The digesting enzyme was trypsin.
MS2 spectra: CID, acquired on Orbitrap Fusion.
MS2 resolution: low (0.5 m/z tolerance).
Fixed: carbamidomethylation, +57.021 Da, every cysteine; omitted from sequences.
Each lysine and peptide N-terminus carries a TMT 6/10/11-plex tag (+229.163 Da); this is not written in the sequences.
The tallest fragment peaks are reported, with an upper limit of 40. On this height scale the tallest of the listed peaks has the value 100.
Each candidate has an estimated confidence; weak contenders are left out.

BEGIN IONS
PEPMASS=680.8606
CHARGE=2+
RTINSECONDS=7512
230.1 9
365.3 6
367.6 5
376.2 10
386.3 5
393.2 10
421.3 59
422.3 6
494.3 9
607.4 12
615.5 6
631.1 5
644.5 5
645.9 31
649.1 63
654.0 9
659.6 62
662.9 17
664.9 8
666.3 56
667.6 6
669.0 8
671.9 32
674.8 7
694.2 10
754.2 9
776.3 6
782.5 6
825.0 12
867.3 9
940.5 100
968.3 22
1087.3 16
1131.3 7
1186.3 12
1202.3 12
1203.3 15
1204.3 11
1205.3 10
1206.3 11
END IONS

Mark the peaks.
421.3: y3 +FVR, 754.2: y6 +SMD, 867.3: y7 +I, 968.3: y8 +T, 393.2: b1 +Y, 494.3: b2 +T, 607.4: b3 +I, 694.2: b4 +S, 940.5: b6 +MD, 1087.3: b7 +F, 1186.3: b8 +V, 365.3: a1, 671.9: precursor-H2O++, 422.3: y3 isotope

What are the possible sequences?
YTISMDFVR - 0.99

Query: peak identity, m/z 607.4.
Peak at m/z 607.4, assigned b3: the first 3 residues (YTI), charge 1+.

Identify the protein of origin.
Conserved oligomeric Golgi complex subunit 2 (COG2, Q14746), residues 344 to 352.